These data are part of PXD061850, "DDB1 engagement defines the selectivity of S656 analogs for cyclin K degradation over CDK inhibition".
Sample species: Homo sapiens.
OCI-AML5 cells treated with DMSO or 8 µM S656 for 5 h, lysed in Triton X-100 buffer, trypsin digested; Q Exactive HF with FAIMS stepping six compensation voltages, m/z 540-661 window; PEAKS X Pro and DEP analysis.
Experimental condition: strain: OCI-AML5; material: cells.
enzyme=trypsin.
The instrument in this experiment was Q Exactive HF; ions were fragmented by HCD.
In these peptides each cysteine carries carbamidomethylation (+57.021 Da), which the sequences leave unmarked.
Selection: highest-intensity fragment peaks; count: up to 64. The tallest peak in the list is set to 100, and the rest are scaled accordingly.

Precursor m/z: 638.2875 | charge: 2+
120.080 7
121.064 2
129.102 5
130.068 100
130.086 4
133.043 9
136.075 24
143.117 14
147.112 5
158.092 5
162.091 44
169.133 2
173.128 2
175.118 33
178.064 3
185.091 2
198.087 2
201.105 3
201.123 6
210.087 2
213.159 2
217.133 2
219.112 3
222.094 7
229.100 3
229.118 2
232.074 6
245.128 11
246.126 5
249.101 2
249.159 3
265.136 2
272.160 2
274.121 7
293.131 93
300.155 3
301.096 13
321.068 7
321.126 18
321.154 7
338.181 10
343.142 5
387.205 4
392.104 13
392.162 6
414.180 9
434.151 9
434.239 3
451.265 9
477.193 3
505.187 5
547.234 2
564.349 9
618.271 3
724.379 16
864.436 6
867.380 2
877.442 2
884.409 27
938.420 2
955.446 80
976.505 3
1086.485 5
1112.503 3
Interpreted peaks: 175.118 y1 +R, 338.181 y2 +Y, 451.265 y3 +L, 564.349 y4 +L, 724.379 y5 +C, 884.409 y6 +C, 955.446 y7 +A, 1086.485 y8 +M, 321.126 b2 +(+26)-YM, 392.162 b3 +A, 158.092 y1-17, 321.154 y2-17, 434.239 y3-17, 867.380 y6-17, 938.420 y7-17, 162.091 a1, 293.131 a2, 232.074 AC internal, 246.126 CL-28 internal, 274.121 CL internal, 321.068 CC internal, 387.205 CLL internal, 392.104 ACC internal, 434.151 CCL internal, 505.187 ACCL internal, 547.234 CCLL internal, 133.043 imm. C(cam), 136.075 imm. Y
Sequences that fit:
1. (+26)-YMACCLLYR 85%
2. something else 15%
Modified residues: an acetaldehyde adduct on the N-terminus
Calculated monoisotopic mass: 1274.5610 Da
Precursor mass error: -0.4 ppm
Share of listed intensity explained: 65%
Backbone bonds with an ion: 8 of 8
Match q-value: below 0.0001
Neutral mass: 1274.560 Da